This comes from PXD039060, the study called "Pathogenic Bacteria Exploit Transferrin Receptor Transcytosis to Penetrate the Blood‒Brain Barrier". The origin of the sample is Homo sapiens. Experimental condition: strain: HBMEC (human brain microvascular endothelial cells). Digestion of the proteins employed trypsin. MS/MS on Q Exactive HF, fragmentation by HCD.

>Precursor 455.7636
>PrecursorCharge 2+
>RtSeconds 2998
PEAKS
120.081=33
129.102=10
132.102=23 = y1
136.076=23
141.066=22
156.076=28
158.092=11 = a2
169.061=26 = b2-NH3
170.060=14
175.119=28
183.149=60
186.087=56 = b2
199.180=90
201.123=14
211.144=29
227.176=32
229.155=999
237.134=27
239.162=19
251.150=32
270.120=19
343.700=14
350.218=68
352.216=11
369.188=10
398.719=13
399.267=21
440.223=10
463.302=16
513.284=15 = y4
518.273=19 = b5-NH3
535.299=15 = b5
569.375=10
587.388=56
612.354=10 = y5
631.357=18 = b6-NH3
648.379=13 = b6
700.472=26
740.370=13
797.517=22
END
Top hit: ANIVHLML
P(correct): 90%
Modifications: none; Molecular formula: C41H71N11O10S; Calculated monoisotopic mass: 909.5106 Da; Cleavages seen: 6 of 7; From protein: Exportin-2 (CSE1L, P55060); Position in protein: 94-101; Protein's organism: Homo sapiens; Neutral mass: 909.513 Da